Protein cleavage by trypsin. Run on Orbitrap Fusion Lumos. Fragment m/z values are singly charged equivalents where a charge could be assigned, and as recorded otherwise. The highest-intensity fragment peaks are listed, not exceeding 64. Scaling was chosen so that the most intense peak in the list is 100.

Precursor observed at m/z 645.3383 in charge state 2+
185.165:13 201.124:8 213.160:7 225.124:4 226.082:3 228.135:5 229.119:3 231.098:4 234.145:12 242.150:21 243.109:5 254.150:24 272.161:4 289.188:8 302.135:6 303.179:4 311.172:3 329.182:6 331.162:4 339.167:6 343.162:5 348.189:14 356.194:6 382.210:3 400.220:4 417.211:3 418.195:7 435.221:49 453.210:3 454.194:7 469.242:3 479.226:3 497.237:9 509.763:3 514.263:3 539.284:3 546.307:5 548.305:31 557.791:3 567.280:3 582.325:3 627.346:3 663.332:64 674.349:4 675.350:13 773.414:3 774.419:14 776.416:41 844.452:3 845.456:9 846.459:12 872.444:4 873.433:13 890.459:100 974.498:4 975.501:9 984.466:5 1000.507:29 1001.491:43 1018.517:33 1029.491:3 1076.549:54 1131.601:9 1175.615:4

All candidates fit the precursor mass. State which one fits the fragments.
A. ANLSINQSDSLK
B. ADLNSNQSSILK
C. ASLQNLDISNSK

C, that is, ASLQNLDISNSK. Matching b and y ions: 0 for A, 0 for B and 14 for C.

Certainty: almost certain, 99%
Assigned peaks: 201.12 = SL internal | 228.14 = NL internal | 229.12 = LD internal | 234.15 = y2 | 242.15 = LQ internal | 243.11 = QN internal | 254.15 = b3-H2O | 272.16 = b3 | 311.17 = SLQ-H2O internal | 329.18 = SLQ internal | 331.16 = y3-NH3 | 343.16 = NLD internal | 348.19 = y3 | 356.19 = LQN internal | 382.21 = b4-H2O | 400.22 = b4 | 417.21 = y4-H2O | 418.20 = y4-NH3 | 435.22 = y4 | 497.24 = b5-NH3 | 509.76 = y9++ | 514.26 = b5 | 548.31 = y5 | 557.79 = y10-NH3++ | 627.35 = b6 | 663.33 = y6 | 776.42 = y7 | 872.44 = y8-H2O | 873.43 = y8-NH3 | 890.46 = y8 | 1000.51 = y9-H2O | 1001.49 = y9-NH3 | 1018.52 = y9 | 1131.60 = y10